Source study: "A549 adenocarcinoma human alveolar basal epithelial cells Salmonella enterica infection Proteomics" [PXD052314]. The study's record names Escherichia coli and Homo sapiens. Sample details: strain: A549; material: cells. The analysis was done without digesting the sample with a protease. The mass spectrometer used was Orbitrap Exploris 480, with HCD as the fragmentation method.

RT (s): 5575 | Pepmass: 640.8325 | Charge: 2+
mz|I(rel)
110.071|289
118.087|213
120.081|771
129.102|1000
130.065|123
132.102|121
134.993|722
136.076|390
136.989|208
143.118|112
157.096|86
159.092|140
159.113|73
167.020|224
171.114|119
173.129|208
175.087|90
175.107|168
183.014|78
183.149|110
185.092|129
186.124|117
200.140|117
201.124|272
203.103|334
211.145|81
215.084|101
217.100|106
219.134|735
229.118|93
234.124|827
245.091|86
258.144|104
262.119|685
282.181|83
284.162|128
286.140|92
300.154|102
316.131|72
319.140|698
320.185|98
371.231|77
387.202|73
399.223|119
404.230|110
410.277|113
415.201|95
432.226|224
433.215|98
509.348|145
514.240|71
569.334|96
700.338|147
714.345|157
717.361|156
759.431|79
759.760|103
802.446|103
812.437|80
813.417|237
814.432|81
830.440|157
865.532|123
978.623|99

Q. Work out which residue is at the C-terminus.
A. Valine (V)

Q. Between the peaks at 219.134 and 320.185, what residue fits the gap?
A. Here the gap is 101.051, a match for threonine (T) with its residue mass of 101.048.

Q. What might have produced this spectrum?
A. NFGIVEGLMTTV
Confidence in the match: 0.99

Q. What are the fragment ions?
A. y1 = 118.087, imm(F) = 120.081, int. GI-CO = 143.118, int. GI = 171.114, int. TT-CO = 175.107, int. TT-H2O = 185.092, y2-H2O = 201.124, int. TT = 203.103, y2 = 219.134, int. VE = 229.118, a2 = 234.124, b2-NH3 = 245.091, b2 = 262.119, int. VEG = 286.140, int. EGL = 300.154, b3 = 319.140, y3 = 320.185, int. GIVE = 399.223, a4 = 404.230, b4-NH3 = 415.201, b4 = 432.226, y4-H2O = 433.215, b7-NH3 = 700.338, b7 = 717.361, a8 = 802.446, b8-H2O = 812.437, b8-NH3 = 813.417, b8 = 830.440

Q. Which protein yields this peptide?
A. Glyceraldehyde-3-phosphate dehydrogenase (GAPDH, P04406, Homo sapiens), residues 167 to 178.